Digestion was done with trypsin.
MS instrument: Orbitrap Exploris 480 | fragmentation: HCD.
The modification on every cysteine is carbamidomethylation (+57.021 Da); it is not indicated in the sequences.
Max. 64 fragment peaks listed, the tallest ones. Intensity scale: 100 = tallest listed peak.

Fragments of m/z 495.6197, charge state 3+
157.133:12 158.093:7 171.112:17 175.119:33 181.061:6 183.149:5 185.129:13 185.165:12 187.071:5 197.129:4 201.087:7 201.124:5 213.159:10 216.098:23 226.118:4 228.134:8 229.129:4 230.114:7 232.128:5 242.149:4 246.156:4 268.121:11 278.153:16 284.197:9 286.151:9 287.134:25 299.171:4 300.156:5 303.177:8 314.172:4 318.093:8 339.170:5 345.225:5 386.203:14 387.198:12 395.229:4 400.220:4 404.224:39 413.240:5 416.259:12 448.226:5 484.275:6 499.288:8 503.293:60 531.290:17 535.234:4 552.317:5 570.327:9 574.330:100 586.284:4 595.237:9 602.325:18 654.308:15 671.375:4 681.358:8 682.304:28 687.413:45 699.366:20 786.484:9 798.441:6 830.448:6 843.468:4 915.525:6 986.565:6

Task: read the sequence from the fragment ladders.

Charge 3+ and m/z 495.6197 put the neutral mass of the precursor at 1483.837 Da.

Here is the y series, read from the C-terminus and starting from water plus a proton (19.018):
y1 175.119: +156.101 = R
y2 303.177: +128.058 = Q
y3 404.224: +101.047 = T
y4 503.293: +99.069 = V
y5 574.330: +71.037 = A
y6 687.413: +113.083 = L/I
y7 786.484: +99.071 = V
y8 915.525: +129.041 = E
y9 986.565: +71.040 = A
Last y -> MH+ (whole peptide): 498.28 = a gap, left open

b series read N-terminus first; origin at a proton (1.007):
b2 216.098: +215.091 = a gap that could be N + T, or Q + S
b3 287.134: +71.036 = A
b4 386.203: +99.069 = V
b5 499.288: +113.085 = L/I
b6 570.327: +71.039 = A
b7 699.366: +129.039 = E
b8 798.441: +99.075 = V

Partial sequence: {215.091}AVLAEVLAVTQR. L stands for leucine or isoleucine, which have the same mass.

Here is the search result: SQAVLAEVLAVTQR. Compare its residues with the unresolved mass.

215.091: SQ, 215.091 by calculation
The whole peptide comes to 1483.836 Da, against 1483.837 measured.

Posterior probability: 99%
Fragment assignments: y1 175.119; y2 303.177; y3 404.224; y4 503.293; y5 574.330; y6 687.413; y7 786.484; y8 915.525; y9 986.565; b2 216.098; b3 287.134; b4 386.203; b5 499.288; b6 570.327; b7 699.366; b8 798.441; y1-NH3 158.093; y2-NH3 286.151; y3-NH3 387.198; b6-H2O 552.317; b7-H2O 681.358; a7 671.375; int LA-CO 157.133; int AV 171.112; int LA 185.129; int VL-CO 185.165; int AE 201.087; int VT 201.124; int VL 213.159; int TQ 230.114; int AVL 284.197; int QAV 299.171; int AEV 300.156; int LAE 314.172; int AVTQ 400.220; int VLAE 413.240